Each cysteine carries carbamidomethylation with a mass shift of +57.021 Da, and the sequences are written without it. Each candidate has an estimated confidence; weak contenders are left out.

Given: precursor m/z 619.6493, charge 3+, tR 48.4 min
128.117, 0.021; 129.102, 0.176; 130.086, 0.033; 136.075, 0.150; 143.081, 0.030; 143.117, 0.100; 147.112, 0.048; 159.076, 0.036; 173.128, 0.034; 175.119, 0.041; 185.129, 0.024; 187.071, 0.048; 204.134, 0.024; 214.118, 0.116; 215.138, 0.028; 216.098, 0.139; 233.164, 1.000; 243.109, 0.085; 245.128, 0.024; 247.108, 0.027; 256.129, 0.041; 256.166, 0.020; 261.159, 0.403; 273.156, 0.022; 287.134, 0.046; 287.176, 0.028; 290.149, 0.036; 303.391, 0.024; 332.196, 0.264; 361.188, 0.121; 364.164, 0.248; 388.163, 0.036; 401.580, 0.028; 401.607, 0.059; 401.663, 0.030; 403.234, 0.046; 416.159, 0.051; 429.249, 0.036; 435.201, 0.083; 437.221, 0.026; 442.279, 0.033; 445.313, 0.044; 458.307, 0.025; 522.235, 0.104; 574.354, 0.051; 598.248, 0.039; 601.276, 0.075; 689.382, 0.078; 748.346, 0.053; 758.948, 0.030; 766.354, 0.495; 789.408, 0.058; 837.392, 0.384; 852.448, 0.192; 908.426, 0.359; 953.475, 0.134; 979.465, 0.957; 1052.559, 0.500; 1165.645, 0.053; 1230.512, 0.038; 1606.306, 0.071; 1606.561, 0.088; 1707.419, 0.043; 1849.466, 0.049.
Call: GGQYSQAISLYDEGLKK, probability 0.99
Mods: none | Chemical formula: C82H129N21O28 | Calculated mass: 1855.9316 Da | Precursor mass error: -3.0 ppm | Intensity explained: 19% | Cleavages seen: 8 of 16 | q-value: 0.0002 | Taxon: Schistosoma mansoni | Observed mass: 1855.926 Da
Annotated peaks: 129.102 = y1-H2O, 130.086 = y1-NH3, 136.075 = immonium Y, 147.112 = y1, 243.109 = b3, 388.163 = b4-H2O, 445.313 = y4, 574.354 = y5, 689.382 = y6, 852.448 = y7, 1052.559 = y9, 1165.645 = y10
Likely interfering peptide: FIAAAFPSACGK [z=2] - 204.134 = y2, 261.159 = b2, 332.196 = b3, 364.164 = y3, 403.234 = b4, 435.201 = y4, 522.235 = y5, 766.354 = y7, 837.392 = y8, 908.426 = y9, 979.465 = y10

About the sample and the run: The sample analysed here came from Schistosoma mansoni. The sample: material: esophageal fragment of adult worm; time: adult, 45 days after mouse infection. Digestion: trypsin. The experiment used Q Exactive HF as its mass spectrometer.